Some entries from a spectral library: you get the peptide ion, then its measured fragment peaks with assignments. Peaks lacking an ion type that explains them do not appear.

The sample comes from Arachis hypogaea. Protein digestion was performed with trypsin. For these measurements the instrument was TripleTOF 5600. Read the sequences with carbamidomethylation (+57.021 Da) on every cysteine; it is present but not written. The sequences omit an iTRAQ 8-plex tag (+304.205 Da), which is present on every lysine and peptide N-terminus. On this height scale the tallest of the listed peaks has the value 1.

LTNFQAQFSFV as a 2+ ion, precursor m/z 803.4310
  265.1537, 0.66 "y2"
  418.2917, 0.96 "b1"
  519.3445, 0.31 "b2"
  633.3785, 1.00 "b3"
  752.4615, 0.25 "a4"
  780.4500, 0.30 "b4"
  908.5271, 0.63 "b5"
  962.5129, 0.19 "b6-NH3"
  979.5541, 0.74 "b6"
  1107.6179, 0.82 "b7"
  1254.6934, 0.23 "b8"
  1323.6986, 0.17 "b9-H2O"
  1341.7196, 0.18 "b9"
ID confidence: near certain